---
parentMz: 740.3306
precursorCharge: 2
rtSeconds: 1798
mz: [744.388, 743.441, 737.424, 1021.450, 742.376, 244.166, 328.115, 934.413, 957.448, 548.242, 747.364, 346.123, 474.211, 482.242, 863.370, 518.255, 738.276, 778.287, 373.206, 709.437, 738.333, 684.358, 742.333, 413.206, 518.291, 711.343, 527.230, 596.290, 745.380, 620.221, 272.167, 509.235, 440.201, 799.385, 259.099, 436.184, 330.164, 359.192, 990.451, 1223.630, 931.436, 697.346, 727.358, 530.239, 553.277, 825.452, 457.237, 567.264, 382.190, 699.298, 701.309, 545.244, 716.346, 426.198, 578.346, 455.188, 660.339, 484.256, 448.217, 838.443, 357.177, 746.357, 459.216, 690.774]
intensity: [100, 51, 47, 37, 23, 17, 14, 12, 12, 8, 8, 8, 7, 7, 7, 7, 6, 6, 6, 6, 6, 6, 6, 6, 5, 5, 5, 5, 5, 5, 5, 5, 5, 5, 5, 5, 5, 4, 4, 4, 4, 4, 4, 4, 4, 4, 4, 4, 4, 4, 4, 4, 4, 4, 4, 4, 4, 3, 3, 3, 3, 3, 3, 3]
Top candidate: ESEISAM(+15.99)EIDDPK
Confidence: 0.99
Mods: oxidation on M7
Monoisotopic mass: 1478.6447 Da
Share of listed intensity explained: 22%
Backbone bonds with an ion: 8 of 12
Source protein: Signal recognition particle subunit SRP68 (AXX17_At5g61470, A0A178U844)
Organism: Arabidopsis thaliana
Order not shown by the fragments: E1-E3, E8-I9, P12-K13
Peak assignments:
1021.450	y9
244.166	y2
328.115	b3-H2O
934.413	y8
957.448	y9-CH4SO
346.123	b3
474.211	y4
863.370	y7
799.385	y7-CH4SO
359.192	y3
716.346	y6
459.216	b4

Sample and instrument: The sample under study is from Arabidopsis thaliana. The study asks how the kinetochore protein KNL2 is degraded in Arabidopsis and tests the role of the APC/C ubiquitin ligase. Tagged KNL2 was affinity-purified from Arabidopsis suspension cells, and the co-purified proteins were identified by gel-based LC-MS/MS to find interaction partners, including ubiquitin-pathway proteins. GS-tagged KNL2 was affinity-purified on IgG magnetic beads from PSB-D cell extracts, separated by SDS-PAGE, and the gel lanes were sliced and digested in-gel with trypsin. Peptides were run on a C18 nanoLC coupled to a maXis plus UHR-QTOF with DDA and CID. The digesting enzyme was trypsin. Recorded on maXis.